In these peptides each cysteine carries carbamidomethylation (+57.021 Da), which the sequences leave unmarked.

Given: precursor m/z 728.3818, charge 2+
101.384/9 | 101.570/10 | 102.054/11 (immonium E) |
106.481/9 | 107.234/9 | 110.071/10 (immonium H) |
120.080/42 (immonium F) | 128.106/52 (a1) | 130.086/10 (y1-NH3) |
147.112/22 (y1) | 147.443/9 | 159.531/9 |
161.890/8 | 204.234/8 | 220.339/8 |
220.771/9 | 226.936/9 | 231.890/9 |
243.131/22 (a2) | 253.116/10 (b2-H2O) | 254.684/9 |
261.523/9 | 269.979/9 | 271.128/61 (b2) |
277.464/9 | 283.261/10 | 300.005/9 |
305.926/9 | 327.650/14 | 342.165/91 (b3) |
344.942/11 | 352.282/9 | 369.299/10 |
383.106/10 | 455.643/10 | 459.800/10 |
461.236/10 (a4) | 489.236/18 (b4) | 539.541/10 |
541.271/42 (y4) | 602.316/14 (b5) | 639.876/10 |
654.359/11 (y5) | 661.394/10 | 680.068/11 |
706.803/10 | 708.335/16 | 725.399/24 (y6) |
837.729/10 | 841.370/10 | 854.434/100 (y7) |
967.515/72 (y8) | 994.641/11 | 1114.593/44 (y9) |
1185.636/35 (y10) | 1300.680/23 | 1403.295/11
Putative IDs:
#1 (+42.01)-LDAFIEALHQEK - near certain
PTMs: acetylation on the N-terminus
Chemical formula: C66H102N16O21
Error: +5.8 ppm
Bond coverage: 8 of 11
Source protein: Dynamin-like GTPase OPA1, mitochondrial (OPA1, O60313)
Location: 949-960
Protein's organism: Homo sapiens
Observed mass: 1454.749 Da
Order not fixed by the main ion series: L1-D2, H9-E11

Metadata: Source species: Homo sapiens. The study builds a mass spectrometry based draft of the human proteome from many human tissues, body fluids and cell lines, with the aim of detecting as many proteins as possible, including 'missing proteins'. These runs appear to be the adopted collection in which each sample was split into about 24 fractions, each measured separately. Protein digestion was performed with trypsin. The data were collected using HCD fragmentation.